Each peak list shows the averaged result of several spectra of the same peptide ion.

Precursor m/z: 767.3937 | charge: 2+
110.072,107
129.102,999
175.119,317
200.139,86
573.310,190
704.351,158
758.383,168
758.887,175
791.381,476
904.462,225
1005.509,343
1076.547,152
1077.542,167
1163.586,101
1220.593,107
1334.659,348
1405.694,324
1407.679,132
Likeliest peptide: KAGGGSATLSMGQAAAR (99%)
Share of listed intensity explained: 73%
Source protein: Malate dehydrogenase (mdh, P61889)
Order not fixed by the main ion series: G12-A16
Peaks accounted for: y1+ at 175.119 | y6+ at 573.310 | y7+ at 704.351 | y8+ at 791.381 | y9+ at 904.462 | y10+ at 1005.509 | y11+ at 1076.547 | y12+ at 1163.586 | y13+ at 1220.593 | y15+ at 1334.659 | y16+ at 1405.694 | b2+ at 200.139 | precursor-H2O++ at 758.383 | precursor-NH3++ at 758.887 | y11+ isotope at 1077.542

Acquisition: The sample analysed here came from Escherichia coli. Fragmentation technique: HCD.